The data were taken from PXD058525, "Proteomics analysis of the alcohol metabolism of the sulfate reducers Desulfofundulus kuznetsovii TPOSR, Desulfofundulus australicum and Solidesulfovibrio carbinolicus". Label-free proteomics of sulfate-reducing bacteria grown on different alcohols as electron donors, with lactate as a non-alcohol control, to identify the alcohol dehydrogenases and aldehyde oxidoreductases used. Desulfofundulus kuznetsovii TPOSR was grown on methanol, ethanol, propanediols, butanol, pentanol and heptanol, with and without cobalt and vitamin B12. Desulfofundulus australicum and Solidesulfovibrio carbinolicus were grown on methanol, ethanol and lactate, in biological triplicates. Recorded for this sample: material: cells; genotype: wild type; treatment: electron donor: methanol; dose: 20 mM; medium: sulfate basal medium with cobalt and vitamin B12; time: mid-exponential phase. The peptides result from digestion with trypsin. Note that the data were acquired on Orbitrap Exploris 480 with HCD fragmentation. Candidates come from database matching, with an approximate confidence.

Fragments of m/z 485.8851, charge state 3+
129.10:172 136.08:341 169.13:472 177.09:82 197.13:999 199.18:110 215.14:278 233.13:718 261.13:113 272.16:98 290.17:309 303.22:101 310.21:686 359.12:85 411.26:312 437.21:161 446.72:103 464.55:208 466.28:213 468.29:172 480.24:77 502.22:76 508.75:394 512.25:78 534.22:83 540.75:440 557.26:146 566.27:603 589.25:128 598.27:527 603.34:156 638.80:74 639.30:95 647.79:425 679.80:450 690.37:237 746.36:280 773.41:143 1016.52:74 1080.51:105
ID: PYDGGEM[Oxidation]SHYRK (high, 99%)
Modifications: oxidation on M7 | Molecular formula: C62H90N18O21S | Theoretical neutral mass: 1454.6249 Da | Precursor mass error: +5.9 ppm | Backbone bonds with an ion: 8 of 11 | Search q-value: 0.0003 | Observed mass: 1454.633 Da | Specificity: one end was not made by the enzyme
Peak identities:
y1-H2O 129.10
immonium Y 136.08
a2 233.13
b2 261.13
y2 303.22
DGGE internal 359.12
parent-CH4SO+++ 464.55
y3 466.28
y9-CH4SO++ 508.75
y8++ 512.25
y9++ 540.75
y10-CH4SO++ 566.27
y10-H2O++ 589.25
y10++ 598.27
y4 603.34
y11++ 679.80
y5 690.37
y6-CH4SO 773.41
y9 1080.51